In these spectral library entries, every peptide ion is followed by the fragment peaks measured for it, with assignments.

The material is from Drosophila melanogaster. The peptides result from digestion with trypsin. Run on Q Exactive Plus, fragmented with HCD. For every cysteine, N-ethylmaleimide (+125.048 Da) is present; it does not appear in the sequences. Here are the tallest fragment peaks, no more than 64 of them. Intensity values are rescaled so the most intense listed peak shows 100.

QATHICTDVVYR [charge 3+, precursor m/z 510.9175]
110.072 82 imm(H)
115.087 10
120.081 53
129.102 46
130.087 20
136.039 20
136.076 47 imm(Y)
141.102 10
143.082 21
147.113 39
153.066 12
154.050 69
155.082 11
157.134 14
158.092 13 y1-NH3
171.077 24
173.128 13
175.119 50 y1
196.606 11
200.038 16
200.139 22
201.069 32
218.048 21
235.075 66
260.197 15
288.203 24
321.156 11 y2-NH3
338.182 70 y2
355.191 33
369.188 26
373.281 16
393.187 11
395.736 10
396.239 16
420.199 45 b4-H2O
421.182 33 b4-NH3
437.251 100 y3
478.793 57
489.212 18 b8-H2O 2+
493.277 10
500.236 23
504.265 15
504.914 45 prec-H2O 3+
506.272 14
513.277 11
530.330 15
534.268 35 b5-NH3
536.319 51 y4
559.381 11
600.312 14
645.358 33
651.346 37 y5
673.425 44
737.367 15
752.394 31 y6
757.360 10
762.323 21 b6-NH3
786.508 91
790.465 10
791.469 20
792.423 28
978.398 36 b8-NH3
980.453 41 y7
1093.531 12 y8
ID confidence: high, 99%